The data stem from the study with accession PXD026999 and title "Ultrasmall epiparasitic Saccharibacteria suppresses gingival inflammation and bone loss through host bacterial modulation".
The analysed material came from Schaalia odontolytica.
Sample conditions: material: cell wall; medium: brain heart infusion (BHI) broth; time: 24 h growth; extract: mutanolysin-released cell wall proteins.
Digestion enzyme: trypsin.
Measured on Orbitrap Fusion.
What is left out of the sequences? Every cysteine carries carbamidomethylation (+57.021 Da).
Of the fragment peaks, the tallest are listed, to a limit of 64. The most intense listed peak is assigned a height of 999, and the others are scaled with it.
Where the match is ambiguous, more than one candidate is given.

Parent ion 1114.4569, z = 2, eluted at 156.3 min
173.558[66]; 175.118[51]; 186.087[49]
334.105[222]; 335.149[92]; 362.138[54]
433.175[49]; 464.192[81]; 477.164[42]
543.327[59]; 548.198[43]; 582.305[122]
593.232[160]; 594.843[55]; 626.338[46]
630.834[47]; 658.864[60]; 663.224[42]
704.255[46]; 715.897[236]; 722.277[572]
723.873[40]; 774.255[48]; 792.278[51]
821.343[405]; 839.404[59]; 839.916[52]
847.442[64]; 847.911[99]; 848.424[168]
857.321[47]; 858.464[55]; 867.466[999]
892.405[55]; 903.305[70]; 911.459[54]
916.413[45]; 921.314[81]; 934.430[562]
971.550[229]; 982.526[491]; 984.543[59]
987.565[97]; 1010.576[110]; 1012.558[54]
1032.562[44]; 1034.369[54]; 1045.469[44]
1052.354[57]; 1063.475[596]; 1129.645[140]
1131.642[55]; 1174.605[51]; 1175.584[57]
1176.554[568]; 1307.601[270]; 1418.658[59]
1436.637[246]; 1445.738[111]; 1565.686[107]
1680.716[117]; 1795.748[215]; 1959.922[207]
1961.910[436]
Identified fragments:
m/z 175.118: y1
m/z 335.149: y2
m/z 464.192: y3
m/z 593.232: y4
m/z 722.277: y5
m/z 821.343: y6
m/z 934.430: y7
m/z 1063.475: y8
m/z 1176.554: y9
m/z 1307.601: y10
m/z 1436.637: y11
m/z 1565.686: y12
m/z 1680.716: y13
m/z 1795.748: y14
m/z 334.105: b3
m/z 433.175: b4
m/z 548.198: b5
m/z 663.224: b6
m/z 792.278: b7
m/z 921.314: b8
m/z 1052.354: b9
m/z 704.255: y5-H2O
m/z 916.413: y7-H2O
m/z 1045.469: y8-H2O
m/z 774.255: b7-H2O
m/z 903.305: b8-H2O
Putative peptide: SDMVDDEEMLELVEEECR, fairly high
Modifications: only the fixed ones
Error: +1.2 ppm
Intensity explained: 50%
Bonds covered: 15 of 17
Neutral mass: 2226.899 Da
Residues the ladder does not order: S1-M3